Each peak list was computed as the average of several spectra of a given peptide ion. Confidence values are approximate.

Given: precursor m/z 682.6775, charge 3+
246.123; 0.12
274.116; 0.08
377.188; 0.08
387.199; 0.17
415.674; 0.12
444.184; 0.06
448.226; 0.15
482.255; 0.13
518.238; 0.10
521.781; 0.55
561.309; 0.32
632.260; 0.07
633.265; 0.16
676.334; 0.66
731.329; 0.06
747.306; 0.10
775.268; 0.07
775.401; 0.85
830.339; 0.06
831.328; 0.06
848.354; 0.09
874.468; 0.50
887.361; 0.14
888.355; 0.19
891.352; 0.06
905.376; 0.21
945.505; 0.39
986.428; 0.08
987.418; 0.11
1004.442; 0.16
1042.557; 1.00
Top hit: C(cam)ILMDNTGVPAVVDLAAMR
Posterior probability: 99%
Chemical formula: C86H148N24O27S3 | Calculated mass: 2045.0108 Da
Fragment annotation: 246.123: a2, 274.116: b2, 377.188: y3, 387.199: b3, 448.226: y4, 482.255: internal PAVVD, 518.238: b4, 521.781: y10(2+), 561.309: y5, 633.265: b5, 676.334: y6, 747.306: b6, 775.401: y7, 830.339: b7-H2O, 831.328: b7-NH3, 848.354: b7, 874.468: y8, 887.361: b8-H2O, 888.355: b8-NH3, 905.376: b8, 945.505: y9, 986.428: b9-H2O, 987.418: b9-NH3, 1004.442: b9, 1042.557: y10

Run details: The material is from Zea mays. Fragment ions were generated by CID.